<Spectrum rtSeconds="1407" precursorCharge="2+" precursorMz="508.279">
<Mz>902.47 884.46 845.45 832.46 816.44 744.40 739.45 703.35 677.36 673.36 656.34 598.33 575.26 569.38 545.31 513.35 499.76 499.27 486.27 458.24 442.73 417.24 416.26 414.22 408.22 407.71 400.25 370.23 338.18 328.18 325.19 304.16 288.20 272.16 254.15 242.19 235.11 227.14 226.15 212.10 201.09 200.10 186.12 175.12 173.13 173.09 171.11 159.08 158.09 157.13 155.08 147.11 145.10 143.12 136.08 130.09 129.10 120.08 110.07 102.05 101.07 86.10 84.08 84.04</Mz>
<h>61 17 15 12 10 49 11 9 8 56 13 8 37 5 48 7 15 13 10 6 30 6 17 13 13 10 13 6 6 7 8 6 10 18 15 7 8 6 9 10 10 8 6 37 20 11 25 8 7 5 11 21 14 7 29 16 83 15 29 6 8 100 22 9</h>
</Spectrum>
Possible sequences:
1) LGTAQEQLR (0.99)
PTMs: none; Calculated monoisotopic mass: 1014.5458 Da; Bonds covered: 8 of 8; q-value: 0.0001; Precursor neutral mass: 1014.543 Da; Residues the ladder does not order: none
What each peak is: y1 (175.12), y2 (288.20), y3 (416.26), y4 (545.31), y5 (673.36), y6 (744.40), y7 (845.45), y8 (902.47), b2 (171.11), b3 (272.16), y1-NH3 (158.09), y5-NH3 (656.34), y5-H2O²⁺ (328.18), y7-H2O²⁺ (414.22), y8-H2O (884.46), y8-H2O²⁺ (442.73), b3-H2O (254.15), b4-H2O (325.19), a2 (143.12), prec-H2O²⁺ (499.27), internal TA-CO (145.10), internal TA-H2O (155.08), internal GT (159.08), internal TA (173.09), internal AQ (200.10), immonium E-H2O (84.04), immonium L/I (86.10), immonium Q (101.07), immonium E (102.05)

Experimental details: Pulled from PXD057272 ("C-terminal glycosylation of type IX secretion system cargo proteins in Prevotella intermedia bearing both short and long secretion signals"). The sample comes from Prevotella intermedia ATCC 25611 = DSM 20706. Sample details: strain: ATCC 25611; medium: brain-heart infusion and tryptic soy broth with hemin, vitamin K and cysteine; time: 24 h growth. Digestion was done with trypsin. Acquired on Orbitrap Fusion Lumos.